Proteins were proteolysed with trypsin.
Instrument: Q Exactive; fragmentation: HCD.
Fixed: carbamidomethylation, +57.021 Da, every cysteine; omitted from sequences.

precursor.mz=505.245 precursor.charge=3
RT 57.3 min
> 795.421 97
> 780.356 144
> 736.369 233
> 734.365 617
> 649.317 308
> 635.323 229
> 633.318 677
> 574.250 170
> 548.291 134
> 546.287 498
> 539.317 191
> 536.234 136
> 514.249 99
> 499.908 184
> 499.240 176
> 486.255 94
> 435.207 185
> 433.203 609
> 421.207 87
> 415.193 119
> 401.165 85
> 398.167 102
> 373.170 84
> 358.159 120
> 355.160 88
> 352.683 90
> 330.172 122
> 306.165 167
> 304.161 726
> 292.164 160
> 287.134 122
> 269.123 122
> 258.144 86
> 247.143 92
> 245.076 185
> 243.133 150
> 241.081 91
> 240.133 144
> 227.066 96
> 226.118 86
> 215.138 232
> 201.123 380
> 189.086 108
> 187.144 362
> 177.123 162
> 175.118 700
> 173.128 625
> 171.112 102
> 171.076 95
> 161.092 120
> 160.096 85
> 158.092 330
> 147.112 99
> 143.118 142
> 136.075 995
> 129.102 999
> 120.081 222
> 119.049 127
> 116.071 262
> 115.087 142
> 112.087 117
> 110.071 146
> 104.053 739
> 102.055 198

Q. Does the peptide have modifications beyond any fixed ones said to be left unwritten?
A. No, none.

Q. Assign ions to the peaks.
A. 136.075 = immonium Y | 104.053 = immonium M | 304.161 = y2 | 175.118 = y1 | 633.318 = y5 | 173.128 = int(SL-CO) | 734.365 = y6 | 433.203 = y3 | 546.287 = y4 | 201.123 = int(SL) | 158.092 = y1-NH3 | 649.317 = b5 | 215.138 = int(LE-CO) | 102.055 = immonium E | 245.076 = int(ED) | 499.240 = prec-H2O 3+ | 292.164 = b2 | 243.133 = int(LE) | 240.133 = int(KE-H2O) | 780.356 = b6 | 536.234 = b4 | 287.134 = y2-NH3 | 358.159 = int(EDL) | 161.092 = int(TS-CO) | 415.193 = y3-H2O | 112.087 = immonium R-NH3 | 189.086 = int(TS) | 227.066 = int(ED-H2O) | 171.076 = int(TS-H2O) | 486.255 = int(KEDL) | 355.160 = int(KED-H2O) | 421.207 = b3 | 258.144 = int(KE) | 373.170 = int(KED)

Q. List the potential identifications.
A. YKEDLMTSLEER
Match confidence: 98%

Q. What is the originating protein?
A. Bm3738 (Bm1_42885, A0A0H5S9V5), residues 76 to 87.

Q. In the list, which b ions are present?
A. b2, b3, b4, b5 and b6.

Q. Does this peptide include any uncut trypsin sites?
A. n = 1; after K2.

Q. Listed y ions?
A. y1, y2, y3, y4, y5 and y6.